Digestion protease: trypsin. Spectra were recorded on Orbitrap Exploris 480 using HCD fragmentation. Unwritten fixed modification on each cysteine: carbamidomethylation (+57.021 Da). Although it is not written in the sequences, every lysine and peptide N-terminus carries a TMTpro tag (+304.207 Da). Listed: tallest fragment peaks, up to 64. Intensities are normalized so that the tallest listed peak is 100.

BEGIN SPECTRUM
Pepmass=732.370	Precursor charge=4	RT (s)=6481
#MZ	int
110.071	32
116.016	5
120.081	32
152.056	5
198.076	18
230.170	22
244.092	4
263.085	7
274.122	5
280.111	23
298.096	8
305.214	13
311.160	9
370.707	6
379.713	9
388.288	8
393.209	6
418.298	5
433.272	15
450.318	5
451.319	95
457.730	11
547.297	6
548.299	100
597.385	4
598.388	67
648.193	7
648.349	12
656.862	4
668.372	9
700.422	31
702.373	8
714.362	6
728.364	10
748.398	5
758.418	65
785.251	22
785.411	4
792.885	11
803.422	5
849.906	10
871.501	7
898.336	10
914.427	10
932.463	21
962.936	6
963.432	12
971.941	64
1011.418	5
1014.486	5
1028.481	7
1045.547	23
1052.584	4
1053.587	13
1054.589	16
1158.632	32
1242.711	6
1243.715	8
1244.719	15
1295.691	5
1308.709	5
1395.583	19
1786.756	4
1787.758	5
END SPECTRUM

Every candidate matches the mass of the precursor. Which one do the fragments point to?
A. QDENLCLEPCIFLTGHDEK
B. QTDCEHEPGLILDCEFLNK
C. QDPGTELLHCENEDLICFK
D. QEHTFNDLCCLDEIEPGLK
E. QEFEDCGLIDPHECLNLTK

Option C. Ion matches (b and y): 3 for A, 3 for B, 20 for C, 2 for D and 2 for E.

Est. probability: 0.99
Assignments: 451.319 -> y1 +K; 598.388 -> y2 +F; 758.418 -> y3 +C; 379.713 -> y3^2; 871.501 -> y4 +I; 433.272 -> b1 +Q; 548.299 -> b2 +D; 702.373 -> b4 +PG; 803.422 -> b5 +T; 932.463 -> b6 +E; 1045.547 -> b7 +L; 1158.632 -> b8 +L; 1295.691 -> b9 +H; 648.349 -> b9^2; 728.364 -> b10^2 +C; 792.885 -> b11^2 +E; 849.906 -> b12^2 +N; 914.427 -> b13^2 +E; 971.941 -> b14^2 +D; 1028.481 -> b15^2 +L; 785.411 -> b5-18; 962.936 -> b14-18^2; 963.432 -> b14-17^2; 244.092 -> int EN; 274.122 -> int IC; 298.096 -> int HC; 110.071 -> imm. H; 120.081 -> imm. F; 305.214 -> intact tag